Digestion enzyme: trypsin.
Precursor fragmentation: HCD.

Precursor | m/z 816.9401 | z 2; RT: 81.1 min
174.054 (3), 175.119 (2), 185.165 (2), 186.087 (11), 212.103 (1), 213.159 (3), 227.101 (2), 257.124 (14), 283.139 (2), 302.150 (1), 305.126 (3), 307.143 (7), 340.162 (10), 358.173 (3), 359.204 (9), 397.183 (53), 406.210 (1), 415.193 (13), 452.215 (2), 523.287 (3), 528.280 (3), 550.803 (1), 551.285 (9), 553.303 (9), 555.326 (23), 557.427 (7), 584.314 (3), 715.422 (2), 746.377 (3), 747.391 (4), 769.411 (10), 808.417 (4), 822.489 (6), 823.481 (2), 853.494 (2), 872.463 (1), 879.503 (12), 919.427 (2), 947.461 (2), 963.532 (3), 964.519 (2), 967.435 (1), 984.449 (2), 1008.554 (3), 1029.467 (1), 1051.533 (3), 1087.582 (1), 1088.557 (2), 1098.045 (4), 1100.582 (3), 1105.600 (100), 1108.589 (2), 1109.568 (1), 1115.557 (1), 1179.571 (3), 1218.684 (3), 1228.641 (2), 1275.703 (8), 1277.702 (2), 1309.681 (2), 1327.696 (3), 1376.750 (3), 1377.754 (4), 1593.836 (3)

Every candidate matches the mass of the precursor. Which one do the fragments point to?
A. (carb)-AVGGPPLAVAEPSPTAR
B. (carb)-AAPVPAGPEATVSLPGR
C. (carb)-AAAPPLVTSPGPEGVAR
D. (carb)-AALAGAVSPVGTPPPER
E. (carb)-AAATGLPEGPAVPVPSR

Choose E, (carb)-AAATGLPEGPAVPVPSR.

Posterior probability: 99%
Labelled peaks: 175.119 y1, 186.087 b2, 227.101 int(PE), 257.124 b3, 340.162 b4-H2O, 358.173 b4, 359.204 y3, 397.183 b5-H2O, 415.193 b5, 452.215 int(PEGPA), 528.280 b6, 551.285 int(PEGPAV), 553.303 y11++, 555.326 y5, 808.417 precursor-NH3++, 822.489 y8, 879.503 y9, 1008.554 y10, 1087.582 y11-H2O, 1105.600 y11, 1218.684 y12, 1275.703 y13, 1376.750 y14, 1377.754 y14 13C